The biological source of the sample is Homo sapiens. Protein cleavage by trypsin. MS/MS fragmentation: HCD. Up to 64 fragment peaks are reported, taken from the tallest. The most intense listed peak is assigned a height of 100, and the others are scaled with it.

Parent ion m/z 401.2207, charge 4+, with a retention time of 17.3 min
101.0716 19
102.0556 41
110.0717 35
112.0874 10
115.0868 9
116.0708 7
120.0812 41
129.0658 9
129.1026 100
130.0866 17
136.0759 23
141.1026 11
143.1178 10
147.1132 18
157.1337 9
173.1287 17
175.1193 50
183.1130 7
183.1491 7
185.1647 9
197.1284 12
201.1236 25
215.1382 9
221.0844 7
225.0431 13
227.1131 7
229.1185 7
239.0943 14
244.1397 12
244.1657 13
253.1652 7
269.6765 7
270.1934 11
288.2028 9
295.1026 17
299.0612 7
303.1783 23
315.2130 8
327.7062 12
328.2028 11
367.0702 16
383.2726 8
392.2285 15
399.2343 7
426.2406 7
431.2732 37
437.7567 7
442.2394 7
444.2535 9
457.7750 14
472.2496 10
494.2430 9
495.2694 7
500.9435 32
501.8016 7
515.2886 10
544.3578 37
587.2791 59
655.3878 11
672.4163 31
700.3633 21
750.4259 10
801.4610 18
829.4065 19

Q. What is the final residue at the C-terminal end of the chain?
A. Arginine (R)

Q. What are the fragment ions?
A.
Imm-Q: 101.0716
Imm-E: 102.0556
Imm-R-NH3: 112.0874
y1: 175.1193
y2: 303.1783
y6-H2O++: 392.2285
y3: 431.2732
b4: 444.2535
y7++: 457.7750
int(SRVE): 472.2496
y12+++: 500.9435
y8++: 515.2886
y4: 544.3578
y5-NH3: 655.3878
y5: 672.4163
y6: 801.4610

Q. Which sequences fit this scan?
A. TSRVEDLEQLKQR (high, 99%)

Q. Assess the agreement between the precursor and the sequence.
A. A theoretical m/z of 401.2206 puts the error at +0.3 ppm.

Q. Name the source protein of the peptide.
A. Pericentrin (PCNT, O95613), residues 495 to 507.

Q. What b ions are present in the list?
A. b4.